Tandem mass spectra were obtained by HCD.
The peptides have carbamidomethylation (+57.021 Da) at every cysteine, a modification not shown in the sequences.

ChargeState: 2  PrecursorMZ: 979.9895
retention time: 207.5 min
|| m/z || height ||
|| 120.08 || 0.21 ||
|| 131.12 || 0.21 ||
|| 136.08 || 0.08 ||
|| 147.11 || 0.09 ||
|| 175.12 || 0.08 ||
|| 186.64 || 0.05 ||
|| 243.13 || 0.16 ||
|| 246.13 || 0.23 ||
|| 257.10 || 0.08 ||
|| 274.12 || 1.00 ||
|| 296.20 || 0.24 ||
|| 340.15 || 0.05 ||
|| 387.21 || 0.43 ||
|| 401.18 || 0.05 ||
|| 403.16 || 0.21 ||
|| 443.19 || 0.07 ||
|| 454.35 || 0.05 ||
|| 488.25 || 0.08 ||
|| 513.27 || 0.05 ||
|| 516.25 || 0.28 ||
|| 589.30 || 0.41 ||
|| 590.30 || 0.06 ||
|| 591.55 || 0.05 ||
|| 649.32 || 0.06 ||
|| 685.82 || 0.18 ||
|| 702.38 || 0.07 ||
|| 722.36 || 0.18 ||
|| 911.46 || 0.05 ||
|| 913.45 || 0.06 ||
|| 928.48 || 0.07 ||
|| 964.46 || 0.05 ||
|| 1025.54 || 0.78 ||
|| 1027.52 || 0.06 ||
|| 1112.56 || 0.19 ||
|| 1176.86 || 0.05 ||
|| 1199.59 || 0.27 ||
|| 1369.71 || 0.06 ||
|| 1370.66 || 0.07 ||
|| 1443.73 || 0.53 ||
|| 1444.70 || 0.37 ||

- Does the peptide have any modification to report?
  Nope.

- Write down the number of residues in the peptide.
  Peptide length = 17 residues.

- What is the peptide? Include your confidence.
  LCIEPFSSPPELPDVMK
Estimated confidence: confident

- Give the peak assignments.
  {"imm F": 120.08, "y1": 147.11, "internal IE": 243.13, "a2": 246.13, "b2": 274.12, "b3": 387.21, "internal CIE": 403.16, "a4": 488.25, "y9(2+)": 513.27, "b4": 516.25, "y5": 589.30, "internal PPELPD": 649.32, "y6": 702.38, "y13(2+)": 722.36, "y8-NH3": 911.46, "y8": 928.48, "y9": 1025.54, "y10": 1112.56, "y11": 1199.59, "b12": 1370.66, "y13": 1443.73}

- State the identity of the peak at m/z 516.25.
  Identity of m/z 516.25: b4 - the first 4 residues (LCIE), charge 1+.

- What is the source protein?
  Elongin-B (ELOB, Q15370), residues 88 to 104.

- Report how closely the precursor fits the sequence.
  Theoretical m/z 979.9837; mass error +5.9 ppm.